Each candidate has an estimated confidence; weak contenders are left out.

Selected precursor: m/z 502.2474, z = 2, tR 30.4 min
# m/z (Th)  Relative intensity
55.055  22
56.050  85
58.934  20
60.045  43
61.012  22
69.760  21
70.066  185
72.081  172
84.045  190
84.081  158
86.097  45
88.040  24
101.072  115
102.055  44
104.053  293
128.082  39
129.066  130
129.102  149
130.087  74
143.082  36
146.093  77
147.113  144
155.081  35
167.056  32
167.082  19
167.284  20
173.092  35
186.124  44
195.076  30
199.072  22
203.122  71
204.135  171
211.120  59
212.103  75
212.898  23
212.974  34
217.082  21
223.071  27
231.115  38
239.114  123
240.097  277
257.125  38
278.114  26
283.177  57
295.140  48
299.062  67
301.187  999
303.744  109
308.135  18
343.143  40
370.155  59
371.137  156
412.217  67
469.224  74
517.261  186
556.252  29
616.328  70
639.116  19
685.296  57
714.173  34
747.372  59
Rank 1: QQMVSEPGK (prob. 99%)
PTMs: none
Calculated mass: 1002.4804 Da
Precursor error: -0.2 ppm
Matched intensity: 77%
Backbone bonds with an ion: 6 of 8
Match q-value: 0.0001
Residues the ladder does not order: S5-E6
Fragment matches: y1 +K (147.113), y2 +G (204.135), y3 +P (301.187), y5 +SE (517.261), y6 +V (616.328), y7 +M (747.372), b2 +QQ (257.125), y1-18 (129.102), y1-17 (130.087), y2-18 (186.124), y3-18 (283.177), y4-18 (412.217), b2-18 (239.114), b2-17 (240.097), b3-18 (370.155), b3-17 (371.137), b4-18 (469.224), b5-18 (556.252), b6-18 (685.296), a1 (101.072), internal PG (155.081), internal SE-18 (199.072), internal MV-28 (203.122), internal SE (217.082), internal MV (231.115), S immonium (60.045), P immonium (70.066), V immonium (72.081), E-18 immonium (84.045), K-17 immonium (84.081), E immonium (102.055), M immonium (104.053)

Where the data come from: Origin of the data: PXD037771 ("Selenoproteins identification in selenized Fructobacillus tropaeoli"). This one is from Fructobacillus tropaeoli. Recorded for this sample: strain: CRL 2034; material: cell-free extract; medium: MRSf; time: 24 h growth; extract: size-exclusion chromatography selenium peak fraction, trypsin digest. Protease used: trypsin. Spectra were recorded on Q Exactive HF using HCD fragmentation.